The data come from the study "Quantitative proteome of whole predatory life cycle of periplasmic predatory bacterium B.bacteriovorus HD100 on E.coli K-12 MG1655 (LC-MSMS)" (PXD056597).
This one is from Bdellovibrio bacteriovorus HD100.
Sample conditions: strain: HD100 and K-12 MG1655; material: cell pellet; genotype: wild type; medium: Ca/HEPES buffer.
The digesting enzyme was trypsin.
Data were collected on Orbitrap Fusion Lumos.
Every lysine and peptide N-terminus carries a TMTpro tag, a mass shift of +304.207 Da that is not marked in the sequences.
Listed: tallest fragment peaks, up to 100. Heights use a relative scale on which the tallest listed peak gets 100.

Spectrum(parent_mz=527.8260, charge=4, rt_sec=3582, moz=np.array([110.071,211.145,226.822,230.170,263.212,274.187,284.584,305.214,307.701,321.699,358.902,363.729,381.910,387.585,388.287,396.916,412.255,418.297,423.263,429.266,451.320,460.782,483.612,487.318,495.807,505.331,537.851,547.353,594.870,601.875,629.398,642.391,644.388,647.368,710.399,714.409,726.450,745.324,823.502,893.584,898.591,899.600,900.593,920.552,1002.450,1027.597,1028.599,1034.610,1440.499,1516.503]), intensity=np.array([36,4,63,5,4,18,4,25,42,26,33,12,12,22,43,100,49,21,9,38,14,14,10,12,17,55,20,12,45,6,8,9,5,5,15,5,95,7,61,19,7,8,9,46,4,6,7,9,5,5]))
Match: LSHKNPPPLLEVR, probability 99%
Modifications: only the fixed ones | Formula: C84[13C]14H164N22[15N]4O24 | Monoisotopic mass: 2107.2763 Da | Bond coverage: 9 of 12 | Protein match: DNA ligase (ligA, Q6MRL9) | Position in protein: 175-187 | Precursor neutral mass: 2107.275 Da
Matched peaks:
  396.916 b5³⁺
  726.450 y6
  823.502 y7
  505.331 b2
  412.255 y7²⁺
  920.552 y8
  594.870 b5²⁺
  429.266 b6³⁺
  110.071 Imm-H
  358.902 b4³⁺
  321.699 b3²⁺
  305.214 intact tag
  418.297 b1
  537.851 b4²⁺
  274.187 y2
  460.782 y8²⁺
  487.318 b2-H2O
  547.353 KN internal
  363.729 y6²⁺
  642.391 b3
  629.398 y5
  211.145 PL internal